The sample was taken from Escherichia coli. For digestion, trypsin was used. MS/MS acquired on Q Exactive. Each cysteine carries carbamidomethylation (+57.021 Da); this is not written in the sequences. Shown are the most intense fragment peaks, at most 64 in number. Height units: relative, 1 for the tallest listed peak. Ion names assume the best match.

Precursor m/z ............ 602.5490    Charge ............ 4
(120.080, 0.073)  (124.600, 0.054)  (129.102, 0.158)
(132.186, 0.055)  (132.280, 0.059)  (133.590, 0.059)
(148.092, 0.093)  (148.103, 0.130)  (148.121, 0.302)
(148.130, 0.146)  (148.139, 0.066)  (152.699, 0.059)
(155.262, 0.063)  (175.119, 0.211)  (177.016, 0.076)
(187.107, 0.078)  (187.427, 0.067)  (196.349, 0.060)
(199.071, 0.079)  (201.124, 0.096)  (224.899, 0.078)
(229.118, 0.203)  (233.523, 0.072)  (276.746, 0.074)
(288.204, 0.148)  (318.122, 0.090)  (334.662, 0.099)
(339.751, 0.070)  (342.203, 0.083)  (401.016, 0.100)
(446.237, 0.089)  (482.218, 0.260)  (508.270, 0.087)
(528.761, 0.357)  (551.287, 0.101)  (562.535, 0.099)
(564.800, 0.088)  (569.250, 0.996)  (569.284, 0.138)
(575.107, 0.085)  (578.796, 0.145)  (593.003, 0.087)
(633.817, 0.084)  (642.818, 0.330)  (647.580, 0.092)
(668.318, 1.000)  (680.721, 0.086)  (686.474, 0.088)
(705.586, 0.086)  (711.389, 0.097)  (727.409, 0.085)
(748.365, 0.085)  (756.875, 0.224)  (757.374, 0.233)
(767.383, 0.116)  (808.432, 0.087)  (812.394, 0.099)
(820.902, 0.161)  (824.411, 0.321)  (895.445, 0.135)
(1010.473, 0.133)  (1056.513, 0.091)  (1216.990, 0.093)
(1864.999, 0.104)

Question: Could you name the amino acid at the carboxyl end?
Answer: Arginine, symbol R.

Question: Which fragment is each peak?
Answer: 175.119 [y(1)+], 482.218 [y(3)+], 569.250 [y(4)+], 668.318 [y(5)+], 334.662 [y(5)++], 767.383 [y(6)+], 824.411 [y(7)+], 895.445 [y(8)+], 1010.473 [y(9)+], 757.374 [y(20)+++], 808.432 [b(7)+], 1056.513 [b(9)+], 528.761 [b(9)++], 642.818 [b(11)++], 756.875 [b(13)++], 820.902 [b(15)++], 318.122 [y(2)-NH3+], 446.237 [b(8)-H2O++], 569.284 [b(10)-H2O++], 633.817 [b(11)-H2O++], 748.365 [b(13)-NH3++], 812.394 [b(15)-NH3++], 187.107 [int VS], 201.124 [int SI], 229.118 [int VE], 342.203 [int VEI], 120.080 [immonium F]

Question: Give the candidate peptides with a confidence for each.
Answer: HKNVESITM(ox)VEIDAGVVSFCR [high, 99%]